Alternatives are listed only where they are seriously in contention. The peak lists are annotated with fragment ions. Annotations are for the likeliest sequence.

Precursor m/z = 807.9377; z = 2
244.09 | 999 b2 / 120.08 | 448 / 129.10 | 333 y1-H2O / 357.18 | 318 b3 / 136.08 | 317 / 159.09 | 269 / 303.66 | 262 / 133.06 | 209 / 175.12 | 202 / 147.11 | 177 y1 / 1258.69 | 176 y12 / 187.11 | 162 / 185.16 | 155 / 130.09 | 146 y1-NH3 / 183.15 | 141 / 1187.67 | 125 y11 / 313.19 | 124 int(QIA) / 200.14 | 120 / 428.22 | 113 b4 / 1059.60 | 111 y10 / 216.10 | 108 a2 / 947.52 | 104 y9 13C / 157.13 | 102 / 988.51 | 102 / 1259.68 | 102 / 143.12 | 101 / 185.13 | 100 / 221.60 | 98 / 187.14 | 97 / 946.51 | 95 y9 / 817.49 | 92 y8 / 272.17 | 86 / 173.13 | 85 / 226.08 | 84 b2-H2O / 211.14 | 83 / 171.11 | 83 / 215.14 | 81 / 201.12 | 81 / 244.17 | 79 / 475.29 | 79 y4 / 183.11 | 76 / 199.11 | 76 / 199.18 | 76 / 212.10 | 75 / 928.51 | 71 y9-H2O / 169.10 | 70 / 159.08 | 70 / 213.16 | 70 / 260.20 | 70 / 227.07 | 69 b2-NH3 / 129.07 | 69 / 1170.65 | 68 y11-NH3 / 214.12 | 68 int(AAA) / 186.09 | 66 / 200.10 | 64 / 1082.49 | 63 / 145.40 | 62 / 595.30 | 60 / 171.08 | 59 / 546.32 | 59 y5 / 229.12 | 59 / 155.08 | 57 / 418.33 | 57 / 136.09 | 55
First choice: DQIAQLEASLAAAK[+58.0055]K (70%)

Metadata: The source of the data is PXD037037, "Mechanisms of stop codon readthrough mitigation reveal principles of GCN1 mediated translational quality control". Organisms in this study: Caenorhabditis elegans and Homo sapiens. Proteins were digested with trypsin. Instrument used: Q Exactive HF. Fragmentation used: HCD.